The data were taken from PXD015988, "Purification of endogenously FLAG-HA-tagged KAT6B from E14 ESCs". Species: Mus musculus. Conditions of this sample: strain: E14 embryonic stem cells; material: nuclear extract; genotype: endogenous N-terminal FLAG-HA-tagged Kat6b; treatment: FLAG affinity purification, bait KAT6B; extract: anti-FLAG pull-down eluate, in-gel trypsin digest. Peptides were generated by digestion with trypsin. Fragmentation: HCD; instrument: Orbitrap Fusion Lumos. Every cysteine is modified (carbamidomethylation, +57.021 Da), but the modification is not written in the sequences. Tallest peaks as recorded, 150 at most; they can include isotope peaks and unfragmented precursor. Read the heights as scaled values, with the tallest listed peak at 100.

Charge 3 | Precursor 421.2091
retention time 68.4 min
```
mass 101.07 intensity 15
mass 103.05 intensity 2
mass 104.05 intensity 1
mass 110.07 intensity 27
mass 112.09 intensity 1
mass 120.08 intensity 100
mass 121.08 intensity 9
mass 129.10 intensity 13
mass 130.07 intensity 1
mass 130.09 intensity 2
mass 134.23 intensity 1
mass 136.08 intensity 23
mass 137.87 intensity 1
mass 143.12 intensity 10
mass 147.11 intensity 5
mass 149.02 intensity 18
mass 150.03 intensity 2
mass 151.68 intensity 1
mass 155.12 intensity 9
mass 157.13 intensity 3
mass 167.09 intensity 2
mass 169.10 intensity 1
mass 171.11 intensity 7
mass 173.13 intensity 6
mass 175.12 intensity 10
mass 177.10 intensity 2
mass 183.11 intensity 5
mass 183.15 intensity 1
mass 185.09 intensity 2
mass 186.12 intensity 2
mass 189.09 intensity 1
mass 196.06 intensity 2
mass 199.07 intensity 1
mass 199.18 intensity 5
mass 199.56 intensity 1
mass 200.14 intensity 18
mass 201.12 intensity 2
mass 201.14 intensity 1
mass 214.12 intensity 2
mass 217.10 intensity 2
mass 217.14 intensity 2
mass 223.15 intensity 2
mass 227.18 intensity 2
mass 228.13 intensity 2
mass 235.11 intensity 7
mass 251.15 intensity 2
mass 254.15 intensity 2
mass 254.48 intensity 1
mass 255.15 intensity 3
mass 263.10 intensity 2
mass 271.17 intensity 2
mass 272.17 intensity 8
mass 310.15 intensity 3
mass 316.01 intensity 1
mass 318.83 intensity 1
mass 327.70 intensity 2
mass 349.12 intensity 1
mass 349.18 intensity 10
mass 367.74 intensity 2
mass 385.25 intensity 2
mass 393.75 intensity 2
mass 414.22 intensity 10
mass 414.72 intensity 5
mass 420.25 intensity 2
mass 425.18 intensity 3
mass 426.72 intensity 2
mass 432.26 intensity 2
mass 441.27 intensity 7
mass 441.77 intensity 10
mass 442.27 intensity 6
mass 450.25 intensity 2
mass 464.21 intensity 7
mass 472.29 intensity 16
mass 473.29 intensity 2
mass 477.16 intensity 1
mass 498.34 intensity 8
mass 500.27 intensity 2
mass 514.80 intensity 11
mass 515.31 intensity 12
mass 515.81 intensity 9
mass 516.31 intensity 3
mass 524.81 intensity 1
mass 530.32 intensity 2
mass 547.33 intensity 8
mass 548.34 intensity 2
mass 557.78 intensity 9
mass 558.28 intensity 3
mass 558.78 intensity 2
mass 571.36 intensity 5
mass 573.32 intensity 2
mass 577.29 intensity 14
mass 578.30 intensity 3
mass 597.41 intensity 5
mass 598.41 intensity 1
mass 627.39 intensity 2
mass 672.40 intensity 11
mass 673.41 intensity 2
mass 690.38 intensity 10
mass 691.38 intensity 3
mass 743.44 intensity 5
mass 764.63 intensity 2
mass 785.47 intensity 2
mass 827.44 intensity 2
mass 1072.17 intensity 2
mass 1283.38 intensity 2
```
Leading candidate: FDTAHILDSSR
Confidence: 99%
PTMs: none
Monoisotopic mass: 1260.6099 Da
Mass error: -3.5 ppm
Bonds covered: 8 of 10
Protein: URB2 ribosome biogenesis 2 homolog (S. cerevisiae) (Urb2, E9Q7L1)
Organism: Mus musculus
Precursor neutral mass: 1260.605 Da
Residues the ladder does not order: T3-A4
Explained peaks: [(110.07, "immonium H"), (112.09, "immonium R-NH3"), (120.08, "immonium F"), (121.08, "immonium F isotope"), (175.12, "y(1)+"), (235.11, "a(2)+"), (263.10, "b(2)+"), (310.15, "int(TAH)"), (349.18, "y(3)+"), (414.22, "y(7)++"), (414.72, "y(7)++ isotope"), (425.18, "int(DTAH)"), (464.21, "y(4)+"), (500.27, "y(9)++"), (557.78, "y(10)++"), (558.28, "y(10)++ isotope"), (558.78, "y(10)++ 2nd isotope"), (577.29, "y(5)+"), (578.30, "y(5)+ isotope"), (690.38, "y(6)+"), (691.38, "y(6)+ isotope"), (827.44, "y(7)+")]